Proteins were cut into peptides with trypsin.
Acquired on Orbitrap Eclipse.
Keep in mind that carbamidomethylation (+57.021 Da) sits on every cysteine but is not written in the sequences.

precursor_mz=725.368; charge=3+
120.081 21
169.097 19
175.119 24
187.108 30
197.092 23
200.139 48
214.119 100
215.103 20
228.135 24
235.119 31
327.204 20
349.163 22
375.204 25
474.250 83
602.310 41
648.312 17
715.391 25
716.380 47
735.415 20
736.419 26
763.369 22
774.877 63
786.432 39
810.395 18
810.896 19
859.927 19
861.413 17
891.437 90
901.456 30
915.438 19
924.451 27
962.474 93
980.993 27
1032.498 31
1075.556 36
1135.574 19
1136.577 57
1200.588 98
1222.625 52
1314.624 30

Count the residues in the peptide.
The peptide has 20 residues.

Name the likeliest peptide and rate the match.
VNIEVAPHNPAMDALQPAMR, 99%

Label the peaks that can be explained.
[(169.097, "int(AP)"), (175.119, "y1"), (197.092, "b2-NH3"), (200.139, "int(NI-CO)"), (214.119, "b2"), (228.135, "int(NI)"), (235.119, "int(PH)"), (327.204, "b3"), (349.163, "int(PHN)"), (474.250, "y4"), (602.310, "y5"), (715.391, "y6"), (774.877, "y14++"), (786.432, "y7"), (810.395, "y15++"), (810.896, "y15++ isotope"), (859.927, "y16++"), (901.456, "y8"), (915.438, "y17-H2O++"), (924.451, "y17++"), (980.993, "y18++"), (1032.498, "y9"), (1200.588, "y11"), (1314.624, "y12")]

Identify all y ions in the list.
y1, y4, y5, y6, y7, y8, y9, y11, y12, y14, y15, y16, y17 and y18.

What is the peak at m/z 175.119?
The identity of the m/z 175.119 peak is y1: the last residue (R), charge 1+.